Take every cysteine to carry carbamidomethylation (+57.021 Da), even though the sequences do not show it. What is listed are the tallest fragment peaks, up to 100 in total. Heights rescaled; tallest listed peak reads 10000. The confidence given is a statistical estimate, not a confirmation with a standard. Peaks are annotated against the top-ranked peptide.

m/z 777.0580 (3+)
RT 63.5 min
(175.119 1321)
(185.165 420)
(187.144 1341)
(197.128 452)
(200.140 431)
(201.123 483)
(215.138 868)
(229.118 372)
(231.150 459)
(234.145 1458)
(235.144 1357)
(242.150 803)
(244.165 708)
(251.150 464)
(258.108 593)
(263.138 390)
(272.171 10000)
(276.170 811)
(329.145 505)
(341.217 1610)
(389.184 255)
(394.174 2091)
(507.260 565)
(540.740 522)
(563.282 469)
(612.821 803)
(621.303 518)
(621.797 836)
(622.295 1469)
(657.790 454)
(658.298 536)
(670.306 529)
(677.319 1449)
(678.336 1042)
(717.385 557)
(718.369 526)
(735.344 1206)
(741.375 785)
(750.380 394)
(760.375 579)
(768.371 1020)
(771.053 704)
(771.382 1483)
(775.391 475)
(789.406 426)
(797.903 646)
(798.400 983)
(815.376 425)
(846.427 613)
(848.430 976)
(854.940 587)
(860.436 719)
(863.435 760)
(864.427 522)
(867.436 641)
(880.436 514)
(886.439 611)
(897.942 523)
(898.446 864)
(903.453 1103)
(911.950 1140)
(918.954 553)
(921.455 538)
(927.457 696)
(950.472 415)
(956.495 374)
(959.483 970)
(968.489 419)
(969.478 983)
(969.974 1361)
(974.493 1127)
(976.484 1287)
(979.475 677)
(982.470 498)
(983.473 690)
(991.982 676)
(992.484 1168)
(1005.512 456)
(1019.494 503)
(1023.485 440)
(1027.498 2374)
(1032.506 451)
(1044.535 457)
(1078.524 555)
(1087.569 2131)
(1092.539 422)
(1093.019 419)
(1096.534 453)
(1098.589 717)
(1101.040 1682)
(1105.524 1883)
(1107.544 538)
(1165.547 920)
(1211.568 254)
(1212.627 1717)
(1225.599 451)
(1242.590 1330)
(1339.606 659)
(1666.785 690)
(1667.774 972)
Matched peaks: y17(2+) (1027.498) | b9 (1087.569) | y3 (394.174) | y9 (1105.524) | y18(2+) (1101.040) | precursor-17(3+) (771.382) | y2 (234.145) | y10 (1242.590) | y8 (976.484) | y6 (735.344) | y16(2+) M+1 (992.484) | b15(2+) (911.950) | b8 (974.493) | b15-17(2+) (903.453) | y11(2+) (678.336) | b13(2+) M+1 (798.400) | y7 (848.430) | b16-18(2+) (959.483) | y10(2+) (621.797) | b2 (276.170) | QL internal (242.150) | b10(2+) (612.821) | b12(2+) (741.375) | y14(2+) (863.435) | precursor-18(3+) (771.053) | y15(2+) (927.457) | y16-17(2+) (983.473) | y16(2+) (991.982) | b13(2+) (797.903) | b14-17(2+) (846.427) | EQ internal (258.108) | b14(2+) (854.940) | y4 (507.260) | b6 (717.385) | y15-17(2+) (918.954) | y5 (621.303) | AEQ internal (329.145) | LH internal (251.150) | b13-17(2+) (789.406) | y18-17(2+) (1092.539) | b16(2+) (968.489) | b8-18 (956.495)
Candidate peptides:
1) KFAEQLQELHEQLNNICSK 0.99
Modified residues: only the fixed ones
Precursor mass error: -0.5 ppm
Cleavages seen: 16 of 18
Protein: Apolipophorins (100120378, A0A7M7G5E8)
Residues: 2541-2559
Protein's organism: Nasonia vitripennis
Neutral mass: 2328.152 Da
Stretches of unproven order: Q7-E8, S18-K19

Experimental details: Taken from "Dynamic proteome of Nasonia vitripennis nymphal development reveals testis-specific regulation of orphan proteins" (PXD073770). Organism: Nasonia vitripennis. The protease used was trypsin. The experiment used Q Exactive HF as its mass spectrometer.